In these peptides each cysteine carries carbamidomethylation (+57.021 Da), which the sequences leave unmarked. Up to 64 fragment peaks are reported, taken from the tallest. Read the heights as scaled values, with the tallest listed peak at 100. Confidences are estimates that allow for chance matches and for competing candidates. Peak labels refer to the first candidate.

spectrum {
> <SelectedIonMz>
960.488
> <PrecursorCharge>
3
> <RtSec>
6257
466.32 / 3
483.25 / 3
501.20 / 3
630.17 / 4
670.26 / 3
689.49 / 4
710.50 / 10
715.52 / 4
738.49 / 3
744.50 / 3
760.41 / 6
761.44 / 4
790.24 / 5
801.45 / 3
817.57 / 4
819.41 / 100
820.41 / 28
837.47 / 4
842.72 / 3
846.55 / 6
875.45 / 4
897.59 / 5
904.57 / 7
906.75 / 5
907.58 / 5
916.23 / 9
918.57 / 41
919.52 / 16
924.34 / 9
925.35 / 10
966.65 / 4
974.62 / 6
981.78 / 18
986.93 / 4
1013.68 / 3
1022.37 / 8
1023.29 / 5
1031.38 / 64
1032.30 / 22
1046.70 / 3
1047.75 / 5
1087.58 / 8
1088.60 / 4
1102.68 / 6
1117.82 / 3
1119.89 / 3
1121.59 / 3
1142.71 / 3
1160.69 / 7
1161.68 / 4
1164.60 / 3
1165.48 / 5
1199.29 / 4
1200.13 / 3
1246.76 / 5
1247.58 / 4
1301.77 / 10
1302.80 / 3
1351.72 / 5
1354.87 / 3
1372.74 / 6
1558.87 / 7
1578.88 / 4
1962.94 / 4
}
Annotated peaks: {"y9": 819.41, "y10": 918.57, "y12": 1102.68, "y18": 1578.88, "y18++": 790.24, "y25++": 1199.29, "b5": 483.25, "b7": 710.50, "b10": 1087.58, "b12": 1301.77, "b13": 1372.74, "b16++": 817.57, "b19++": 925.35, "b20++": 981.78, "b21++": 1031.38, "y9-H2O": 801.45, "y11-H2O": 1013.68, "b5-NH3": 466.32, "b19-H2O++": 916.23, "b24-H2O++": 1142.71, "a11": 1160.69, "y9 M+1": 820.41, "y10 M+1": 919.52, "b10 M+1": 1088.60, "b12 M+1": 1302.80}
Peptide call: GNPTIQVDVYTLAGGFGSAIVPSGASTGSR
How sure: 0.90
Other possibilities: none
PTMs: none; Elemental formula: C125H199N35O43; Monoisotopic mass: 2878.4461 Da; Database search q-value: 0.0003; From protein: Enolase (eno, Q601S2); Location: 17-46; Taxon: Mesomycoplasma hyopneumoniae; Residues the ladder does not order: G1-I5, Q6-V7, D8-Y10, T11-L12, G14-F16, G17-S18, P22-R30

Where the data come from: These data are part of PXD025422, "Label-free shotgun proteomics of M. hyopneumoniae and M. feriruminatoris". Species in the dataset: Mesomycoplasma hyopneumoniae 232 and Mycoplasma feriruminatoris. Experimental condition: strain: 232; material: cells; medium: Hayflick medium without glucose with 0.5% sodium pyruvate; time: 48 h growth. The proteins were cleaved with trypsin. The mass spectrometer used was LTQ Orbitrap Velos, with CID as the fragmentation method. Fragments were measured at unit resolution, so match them within 0.5 m/z.